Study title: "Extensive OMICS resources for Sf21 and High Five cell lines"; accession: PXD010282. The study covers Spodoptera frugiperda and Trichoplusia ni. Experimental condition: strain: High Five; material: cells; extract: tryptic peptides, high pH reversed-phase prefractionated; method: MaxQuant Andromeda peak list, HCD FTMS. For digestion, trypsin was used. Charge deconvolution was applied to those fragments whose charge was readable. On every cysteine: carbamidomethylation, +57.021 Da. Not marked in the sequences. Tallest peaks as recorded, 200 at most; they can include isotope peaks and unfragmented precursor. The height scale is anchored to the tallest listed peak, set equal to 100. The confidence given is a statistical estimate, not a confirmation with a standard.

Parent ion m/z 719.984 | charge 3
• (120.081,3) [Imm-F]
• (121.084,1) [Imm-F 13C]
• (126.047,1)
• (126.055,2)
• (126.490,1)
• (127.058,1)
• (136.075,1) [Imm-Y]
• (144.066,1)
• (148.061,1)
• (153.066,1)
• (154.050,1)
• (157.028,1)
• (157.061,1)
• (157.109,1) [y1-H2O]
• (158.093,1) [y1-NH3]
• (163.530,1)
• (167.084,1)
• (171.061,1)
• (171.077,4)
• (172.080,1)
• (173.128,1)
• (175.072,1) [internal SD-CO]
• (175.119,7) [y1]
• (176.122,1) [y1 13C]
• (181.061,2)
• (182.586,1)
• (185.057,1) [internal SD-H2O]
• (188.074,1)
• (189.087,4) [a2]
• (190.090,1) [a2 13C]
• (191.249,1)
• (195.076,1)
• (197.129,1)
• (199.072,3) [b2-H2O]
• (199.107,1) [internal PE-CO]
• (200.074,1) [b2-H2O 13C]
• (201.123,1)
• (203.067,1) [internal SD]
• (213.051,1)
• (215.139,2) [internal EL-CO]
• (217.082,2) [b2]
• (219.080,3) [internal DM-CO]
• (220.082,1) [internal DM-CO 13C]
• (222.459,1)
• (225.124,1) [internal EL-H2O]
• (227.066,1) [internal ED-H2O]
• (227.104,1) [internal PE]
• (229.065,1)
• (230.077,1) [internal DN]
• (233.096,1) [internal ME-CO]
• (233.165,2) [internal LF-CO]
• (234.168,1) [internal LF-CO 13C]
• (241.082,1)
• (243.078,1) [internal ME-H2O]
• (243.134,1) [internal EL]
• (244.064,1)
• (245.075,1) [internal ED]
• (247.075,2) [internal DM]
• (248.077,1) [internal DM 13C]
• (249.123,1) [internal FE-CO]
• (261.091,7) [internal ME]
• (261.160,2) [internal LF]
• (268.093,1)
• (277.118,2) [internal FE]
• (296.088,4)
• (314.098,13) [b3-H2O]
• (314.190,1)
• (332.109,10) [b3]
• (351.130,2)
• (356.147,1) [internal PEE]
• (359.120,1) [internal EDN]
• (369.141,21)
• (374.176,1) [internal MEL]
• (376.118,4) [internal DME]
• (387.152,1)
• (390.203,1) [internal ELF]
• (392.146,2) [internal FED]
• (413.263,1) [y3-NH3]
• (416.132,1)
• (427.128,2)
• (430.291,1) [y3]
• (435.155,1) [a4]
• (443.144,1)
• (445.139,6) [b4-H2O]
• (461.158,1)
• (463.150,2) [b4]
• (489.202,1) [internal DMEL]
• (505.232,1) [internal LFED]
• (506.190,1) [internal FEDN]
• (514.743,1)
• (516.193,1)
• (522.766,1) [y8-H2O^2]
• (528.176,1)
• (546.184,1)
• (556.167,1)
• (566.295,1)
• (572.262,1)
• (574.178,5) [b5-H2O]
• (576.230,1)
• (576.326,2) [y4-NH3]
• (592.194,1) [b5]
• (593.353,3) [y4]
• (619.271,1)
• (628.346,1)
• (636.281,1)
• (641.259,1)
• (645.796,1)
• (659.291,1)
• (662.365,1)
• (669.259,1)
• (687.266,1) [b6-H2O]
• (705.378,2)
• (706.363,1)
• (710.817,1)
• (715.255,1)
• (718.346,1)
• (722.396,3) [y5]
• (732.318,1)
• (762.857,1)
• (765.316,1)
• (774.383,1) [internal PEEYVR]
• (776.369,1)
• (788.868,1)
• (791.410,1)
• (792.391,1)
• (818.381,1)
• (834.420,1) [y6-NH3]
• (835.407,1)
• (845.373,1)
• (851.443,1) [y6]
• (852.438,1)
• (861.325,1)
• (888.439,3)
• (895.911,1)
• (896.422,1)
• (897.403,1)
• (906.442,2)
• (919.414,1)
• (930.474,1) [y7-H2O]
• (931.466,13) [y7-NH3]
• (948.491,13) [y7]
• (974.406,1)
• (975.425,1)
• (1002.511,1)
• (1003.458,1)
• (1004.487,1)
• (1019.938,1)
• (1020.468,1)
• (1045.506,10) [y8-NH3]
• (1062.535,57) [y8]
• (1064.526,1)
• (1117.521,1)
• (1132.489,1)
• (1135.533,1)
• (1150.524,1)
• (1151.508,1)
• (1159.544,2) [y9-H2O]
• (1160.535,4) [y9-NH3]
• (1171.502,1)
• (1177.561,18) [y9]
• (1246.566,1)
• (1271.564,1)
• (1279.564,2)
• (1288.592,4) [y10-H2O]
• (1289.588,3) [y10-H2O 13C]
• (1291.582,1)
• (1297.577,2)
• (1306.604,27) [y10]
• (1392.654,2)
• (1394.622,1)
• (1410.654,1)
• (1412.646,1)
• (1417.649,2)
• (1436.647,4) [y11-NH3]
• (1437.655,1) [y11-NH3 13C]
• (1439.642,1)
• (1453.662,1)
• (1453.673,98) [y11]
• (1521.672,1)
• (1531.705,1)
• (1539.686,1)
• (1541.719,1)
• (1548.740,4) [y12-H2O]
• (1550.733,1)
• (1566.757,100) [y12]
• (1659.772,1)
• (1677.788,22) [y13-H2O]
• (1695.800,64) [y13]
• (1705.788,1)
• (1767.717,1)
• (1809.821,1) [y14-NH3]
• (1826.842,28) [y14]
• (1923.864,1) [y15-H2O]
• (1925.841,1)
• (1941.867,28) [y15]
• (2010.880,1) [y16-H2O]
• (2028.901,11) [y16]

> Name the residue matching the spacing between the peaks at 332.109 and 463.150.
Gap 131.041: methionine (M), residue mass 131.040.

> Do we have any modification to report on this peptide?
Modifications to report: none.

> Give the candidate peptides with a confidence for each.
ESDMELFEDNPEEYVRR
Match probability: 0.99

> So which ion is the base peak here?
m/z 1566.757 = y12; the last 12 residues (LFEDNPEEYVRR), charge 1+.

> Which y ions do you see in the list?
y1, y3, y4, y5, y6, y7, y8, y9, y10, y11, y12, y13, y14, y15 and y16.

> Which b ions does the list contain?
b2, b3, b4 and b5.